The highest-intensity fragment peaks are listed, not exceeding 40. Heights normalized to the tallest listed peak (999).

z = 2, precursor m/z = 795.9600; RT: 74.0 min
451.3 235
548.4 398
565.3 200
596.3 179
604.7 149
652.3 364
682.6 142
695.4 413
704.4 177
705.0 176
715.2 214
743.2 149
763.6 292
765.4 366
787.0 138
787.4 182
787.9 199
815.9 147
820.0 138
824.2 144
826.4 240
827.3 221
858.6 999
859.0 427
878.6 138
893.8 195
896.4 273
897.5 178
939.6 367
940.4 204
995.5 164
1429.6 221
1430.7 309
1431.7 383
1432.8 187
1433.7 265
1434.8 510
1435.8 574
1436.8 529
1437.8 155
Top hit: [TMTpro]-SGFVMLSNK[TMTpro]
Probability correct: 0.99
Modifications: a TMTpro tag on the N-terminus and a TMTpro tag on K9
Calculated mass: 1589.9096 Da
Error: -2.6 ppm
Share of listed intensity explained: 30%
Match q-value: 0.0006
Precursor neutral mass: 1589.905 Da
Matched peaks:
mz,ion
695.4,b4+
939.6,b6+
765.4,y4+
652.3,y3+
896.4,y5+
826.4,b5+
451.3,y1+
940.4,b6+ isotope
565.3,y2+
596.3,b3+
897.5,y5+ isotope
995.5,y6+
787.0,prec-H2O++

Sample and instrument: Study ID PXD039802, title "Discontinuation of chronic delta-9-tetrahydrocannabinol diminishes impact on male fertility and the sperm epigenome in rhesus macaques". The material is from Macaca mulatta. The enzyme used for digestion was trypsin. Mass spectrometer: Orbitrap Fusion. Expect fragment mass errors of up to 0.5 m/z.